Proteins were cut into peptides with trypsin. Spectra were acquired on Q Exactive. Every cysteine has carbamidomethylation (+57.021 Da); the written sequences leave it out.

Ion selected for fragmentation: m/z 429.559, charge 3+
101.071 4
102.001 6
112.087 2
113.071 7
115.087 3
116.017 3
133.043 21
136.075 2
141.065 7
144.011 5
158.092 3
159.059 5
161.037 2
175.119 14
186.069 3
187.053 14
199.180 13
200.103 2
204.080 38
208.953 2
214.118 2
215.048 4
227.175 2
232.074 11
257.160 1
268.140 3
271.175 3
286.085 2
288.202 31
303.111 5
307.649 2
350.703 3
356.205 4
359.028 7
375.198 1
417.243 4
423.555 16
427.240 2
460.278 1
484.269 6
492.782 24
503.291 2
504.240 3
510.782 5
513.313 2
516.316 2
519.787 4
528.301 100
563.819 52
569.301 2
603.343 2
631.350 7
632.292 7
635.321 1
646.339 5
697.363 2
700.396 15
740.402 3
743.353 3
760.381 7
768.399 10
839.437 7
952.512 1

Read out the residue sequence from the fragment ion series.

The neutral mass is 1285.655 Da for the 3+ precursor at m/z 429.559.

The y series is read from the C-terminus and starts from water plus a proton (19.018):
y1 175.119: +156.101 = R
y2 288.202: +113.083 = L/I
y3 417.243: +129.041 = E
y4 516.316: +99.073 = V
y5 603.343: +87.027 = S
y6 700.396: +97.053 = P
Last y ion to whole peptide (MH+): 586.27 = an unassigned stretch

b ladder (N-terminus first), start = proton (1.007):
b2 232.074: +231.067 = perhaps A + C(+57.02) (order unknown)
b3 303.111: +71.037 = A

From b 303.111, y 700.396 and the neutral mass: 284.16 = perhaps Q + R (order unknown)

Reading, N- to C-terminus: {231.067}A{284.16}PSVELR (unresolved stretches are given as masses). Any L could be I.

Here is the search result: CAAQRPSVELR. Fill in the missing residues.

231.067 = C(+57.02)A (calculated 231.068)
284.16 = QR (calculated 284.160)
The whole peptide comes to 1285.656 Da, against 1285.655 measured.

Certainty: 99%
Peak assignments: y1 = 175.119 | y2 = 288.202 | y3 = 417.243 | y4 = 516.316 | y5 = 603.343 | y6 = 700.396 | y6^2+ = 350.703 | y8^2+ = 492.782 | y9^2+ = 528.301 | y10^2+ = 563.819 | b2 = 232.074 | b3 = 303.111 | y1-NH3 = 158.092 | y2-NH3 = 271.175 | y8-NH3^2+ = 484.269 | y9-NH3^2+ = 519.787 | a1 = 133.043 | a2 = 204.080 | precursor-H2O^3+ = 423.555 | internal-AQ = 200.103 | internal-AQR = 356.205 | internal-AAQR = 427.240 | immonium Q = 101.071 | immonium R-NH3 = 112.087